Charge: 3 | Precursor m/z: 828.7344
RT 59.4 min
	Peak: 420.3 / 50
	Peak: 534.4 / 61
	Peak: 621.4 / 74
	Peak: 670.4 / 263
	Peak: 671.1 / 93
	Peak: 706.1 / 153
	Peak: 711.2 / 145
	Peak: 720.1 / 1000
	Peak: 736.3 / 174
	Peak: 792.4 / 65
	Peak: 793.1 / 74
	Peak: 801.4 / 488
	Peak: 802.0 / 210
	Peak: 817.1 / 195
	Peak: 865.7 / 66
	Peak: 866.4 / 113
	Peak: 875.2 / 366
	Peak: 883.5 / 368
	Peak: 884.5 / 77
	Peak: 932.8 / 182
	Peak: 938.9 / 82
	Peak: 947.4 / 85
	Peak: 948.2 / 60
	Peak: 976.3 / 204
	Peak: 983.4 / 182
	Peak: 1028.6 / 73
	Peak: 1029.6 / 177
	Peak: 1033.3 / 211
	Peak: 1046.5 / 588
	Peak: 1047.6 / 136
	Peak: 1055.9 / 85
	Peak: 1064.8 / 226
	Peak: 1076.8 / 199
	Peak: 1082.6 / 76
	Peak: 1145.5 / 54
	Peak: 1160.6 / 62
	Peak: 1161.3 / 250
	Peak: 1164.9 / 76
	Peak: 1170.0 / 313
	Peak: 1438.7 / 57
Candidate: GVSLYAPSHGLQEVYFDSNSWK, probability 99%
Molecular formula: C114H162N28O35 | Calculated mass: 2483.1757 Da | Precursor mass error: +2.3 ppm | Matched intensity: 78% | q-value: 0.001 | Observed mass: 2483.181 Da
Marked peaks: 420.3 is y3 +SWK; 534.4 is y4 +N; 621.4 is y5 +S; 736.3 is y6 +D; 883.5 is y7 +F; 1046.5 is y8 +Y; 1145.5 is y9 +V; 947.4 is y16++; 983.4 is y17++ +A; 1064.8 is y18++ +Y; 1164.9 is y20++ +SL; 1082.6 is b11; 1438.7 is b14 +QEV; 720.1 is b14++; 801.4 is b15++ +Y; 875.2 is b16++ +F; 932.8 is b17++ +D; 976.3 is b18++ +S; 1033.3 is b19++ +N; 1076.8 is b20++ +S; 1170.0 is b21++ +W; 1028.6 is y8-H2O; 792.4 is b15-H2O++; 1160.6 is b21-H2O++; 670.4 is b13++ or b7-H2O; 938.9 is y16-NH3++ or y16-H2O++; 884.5 is y7 M+1; 1047.6 is y8 M+1

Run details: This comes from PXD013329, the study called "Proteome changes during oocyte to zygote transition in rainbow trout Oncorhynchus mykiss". Sample from Oncorhynchus mykiss. Eggs bead-pulverized in 1% SDS; 100 µg protein run briefly into SDS-PAGE, lanes cut, reduced, alkylated, trypsin in-gel digested; nanoLC C18 60 min gradient, Orbitrap top-4 data-dependent acquisition. Recorded for this sample: material: egg; extract: 1% SDS lysate, in-gel trypsin digest. The peptides result from digestion with trypsin. Spectra were recorded on LTQ Orbitrap Elite using CID fragmentation. Fragments were measured at unit resolution, so match them within 0.5 m/z.